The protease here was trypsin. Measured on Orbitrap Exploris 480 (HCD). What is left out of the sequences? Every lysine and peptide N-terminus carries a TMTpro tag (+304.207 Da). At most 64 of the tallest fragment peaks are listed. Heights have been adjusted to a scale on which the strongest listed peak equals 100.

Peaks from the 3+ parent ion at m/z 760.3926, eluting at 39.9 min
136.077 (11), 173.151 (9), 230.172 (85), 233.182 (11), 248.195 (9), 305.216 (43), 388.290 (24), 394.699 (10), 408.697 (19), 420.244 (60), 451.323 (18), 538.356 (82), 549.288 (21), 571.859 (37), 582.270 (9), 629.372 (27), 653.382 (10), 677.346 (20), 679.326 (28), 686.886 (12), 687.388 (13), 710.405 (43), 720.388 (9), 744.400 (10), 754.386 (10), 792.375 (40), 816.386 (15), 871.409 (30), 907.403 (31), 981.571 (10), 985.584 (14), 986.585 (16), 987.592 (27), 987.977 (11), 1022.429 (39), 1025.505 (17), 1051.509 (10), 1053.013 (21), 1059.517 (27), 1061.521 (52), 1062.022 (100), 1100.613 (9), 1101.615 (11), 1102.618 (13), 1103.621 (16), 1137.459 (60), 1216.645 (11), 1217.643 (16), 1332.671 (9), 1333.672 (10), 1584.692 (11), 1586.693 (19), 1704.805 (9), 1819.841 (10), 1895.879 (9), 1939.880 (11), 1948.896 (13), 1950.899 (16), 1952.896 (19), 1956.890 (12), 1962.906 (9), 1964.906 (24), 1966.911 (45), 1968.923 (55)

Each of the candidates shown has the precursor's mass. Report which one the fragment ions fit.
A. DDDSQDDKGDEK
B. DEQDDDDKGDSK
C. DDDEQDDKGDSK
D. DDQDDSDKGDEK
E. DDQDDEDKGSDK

B, peptide DEQDDDDKGDSK. Matched b and y ions per candidate: 2 for A, 16 for B, 12 for C, 2 for D and 8 for E.

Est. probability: 0.99
Explained peaks: 305.216 (intact tag), 420.244 (b1), 451.323 (y1), 538.356 (y2), 549.288 (b2), 571.859 (y5 2+), 629.372 (y6 2+), 653.382 (y3), 677.346 (b3), 686.886 (y7 2+), 687.388 (y7 2+ iso1), 710.405 (y4), 720.388 (DDKG internal), 744.400 (y8 2+), 754.386 (precursor-H2O 3+), 792.375 (b4), 871.409 (b10 2+), 907.403 (b5), 1022.429 (b6), 1137.459 (b7)